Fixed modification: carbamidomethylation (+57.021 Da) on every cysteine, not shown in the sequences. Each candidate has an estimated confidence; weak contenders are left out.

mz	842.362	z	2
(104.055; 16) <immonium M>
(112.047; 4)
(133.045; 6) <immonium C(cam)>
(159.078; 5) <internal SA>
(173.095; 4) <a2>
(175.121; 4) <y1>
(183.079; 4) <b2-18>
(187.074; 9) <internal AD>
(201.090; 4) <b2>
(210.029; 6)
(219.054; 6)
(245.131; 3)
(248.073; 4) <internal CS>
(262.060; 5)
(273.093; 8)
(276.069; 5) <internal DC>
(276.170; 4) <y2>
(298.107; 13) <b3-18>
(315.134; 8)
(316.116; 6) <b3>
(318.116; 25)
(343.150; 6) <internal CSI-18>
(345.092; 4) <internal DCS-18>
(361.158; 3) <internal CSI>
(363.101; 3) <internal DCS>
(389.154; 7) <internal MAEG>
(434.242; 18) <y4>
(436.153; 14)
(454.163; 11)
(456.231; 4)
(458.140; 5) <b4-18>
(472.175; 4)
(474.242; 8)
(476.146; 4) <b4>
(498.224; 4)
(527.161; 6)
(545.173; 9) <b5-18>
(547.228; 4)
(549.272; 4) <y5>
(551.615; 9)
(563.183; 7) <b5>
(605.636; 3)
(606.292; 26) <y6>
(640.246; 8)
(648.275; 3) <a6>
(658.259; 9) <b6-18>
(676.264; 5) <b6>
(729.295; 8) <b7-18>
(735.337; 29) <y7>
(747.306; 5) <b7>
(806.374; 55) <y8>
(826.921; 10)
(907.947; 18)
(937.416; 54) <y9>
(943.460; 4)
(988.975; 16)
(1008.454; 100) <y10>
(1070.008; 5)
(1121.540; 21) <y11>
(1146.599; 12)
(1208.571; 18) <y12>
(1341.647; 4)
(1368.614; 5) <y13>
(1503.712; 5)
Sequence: EADCSIAMAEGDSATR (0.99)
Modified residues: only the fixed ones | Elemental formula: C64H106N20O29S2 | Matched intensity: 70% | Cleavages seen: 13 of 15 | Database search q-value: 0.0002 | Protein match: Cation-translocating P-type ATPase (RAK27_03330, A0AAW9JVL0) | Position in protein: 543-558 | Organism: Carnobacterium maltaromaticum | Observed mass: 1682.709 Da | Order not fixed by the main ion series: E1-A2, S13-A14

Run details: The protein sample was treated with trypsin for digestion. Tandem mass spectra were obtained on Q Exactive HF-X by means of HCD fragmentation.